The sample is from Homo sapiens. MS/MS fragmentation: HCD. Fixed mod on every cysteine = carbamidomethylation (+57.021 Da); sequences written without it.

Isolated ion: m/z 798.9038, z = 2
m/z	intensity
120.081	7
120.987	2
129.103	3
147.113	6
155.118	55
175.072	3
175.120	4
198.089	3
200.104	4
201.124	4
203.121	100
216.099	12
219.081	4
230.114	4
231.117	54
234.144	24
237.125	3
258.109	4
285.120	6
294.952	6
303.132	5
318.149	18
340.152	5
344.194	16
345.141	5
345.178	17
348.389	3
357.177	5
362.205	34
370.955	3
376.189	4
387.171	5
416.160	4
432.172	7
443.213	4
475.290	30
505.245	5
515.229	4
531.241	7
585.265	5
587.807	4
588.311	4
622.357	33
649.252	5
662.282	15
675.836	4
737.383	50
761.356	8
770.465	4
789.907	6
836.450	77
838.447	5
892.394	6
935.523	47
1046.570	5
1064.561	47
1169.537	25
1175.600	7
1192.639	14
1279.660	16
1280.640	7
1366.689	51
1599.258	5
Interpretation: VMSSQEVVDFIQSK (confidence 0.99)
Mods: none; Calculated monoisotopic mass: 1595.7865 Da; From protein: Protein phosphatase 1G (PPM1G, O15355); Organism: Homo sapiens; Observed mass: 1595.793 Da; Stretches of unproven order: V1-M2
Fragment matches: 147.113 -> y1; 234.144 -> y2; 362.205 -> y3; 475.290 -> y4; 622.357 -> y5; 737.383 -> y6; 836.450 -> y7; 935.523 -> y8; 1064.561 -> y9; 1192.639 -> y10; 1279.660 -> y11; 1366.689 -> y12; 231.117 -> b2; 318.149 -> b3; 662.282 -> b6; 761.356 -> b7; 129.103 -> y1-18; 344.194 -> y3-18; 345.178 -> y3-17; 1046.570 -> y9-18; 1175.600 -> y10-17; 587.807 -> y10-18^2; 588.311 -> y10-17^2; 387.171 -> b4-18; 515.229 -> b5-18; 203.121 -> a2; 789.907 -> prec-18^2; 175.072 -> int(SS); 198.089 -> int(SQ-18); 216.099 -> int(SQ); 219.081 -> int(MS); 230.114 -> int(QE-28); 258.109 -> int(QE); 285.120 -> int(SSQ-18); 303.132 -> int(SSQ); 345.141 -> int(SQE); 357.177 -> int(QEV); 376.189 -> int(DFI); 432.172 -> int(SSQE); 443.213 -> int(EVVD); 120.081 -> imm F